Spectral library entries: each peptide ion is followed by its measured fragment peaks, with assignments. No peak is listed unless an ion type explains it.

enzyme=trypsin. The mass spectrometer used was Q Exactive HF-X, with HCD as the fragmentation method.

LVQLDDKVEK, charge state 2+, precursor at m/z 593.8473
101.073 20 imm Q
129.104 39 y1-H2O
130.088 13 y1-NH3
147.115 42 y1
185.168 100 a2
201.126 19 int(LD-CO)
213.163 39 b2
228.137 9 int(VQ)
229.121 4 int(LD)
258.148 6 y2-H2O
276.159 8 y2
341.223 23 b3
375.229 5 y3
472.244 4 int(LDDK)
478.763 39 y8-H2O++
479.257 56 y8-NH3++
487.769 22 y8++
503.326 12 y4
537.303 19 y9++
618.356 9 y5
733.383 25 y6
846.468 38 y7
956.520 11 y8-H2O
957.503 28 y8-NH3
974.529 38 y8
Certainty: very strong

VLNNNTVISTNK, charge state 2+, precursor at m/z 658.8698
129.104 41 y1-H2O
147.115 14 y1
185.167 100 a2
213.163 44 b2
261.159 18 y2
362.211 14 y3
449.241 68 y4
562.328 43 y5
639.322 10 b6-NH3
661.403 20 y6
762.449 26 y7
876.490 21 y8
990.532 21 y9
1087.552 17 y10-NH3
1104.580 52 y10
Certainty: very strong

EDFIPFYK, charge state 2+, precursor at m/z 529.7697
102.057 8 a1
120.083 64 imm F
129.104 17 y1-H2O
130.088 7 y1-NH3
136.078 6 imm Y
147.115 18 y1
217.085 11 a2
227.070 9 b2-H2O
245.081 15 b2
292.170 5 y2-H2O
310.180 37 y2
392.150 6 b3
408.197 13 int(PFY)
457.251 10 y3
554.305 100 y4
667.389 9 y5
814.464 5 y6
Certainty: very strong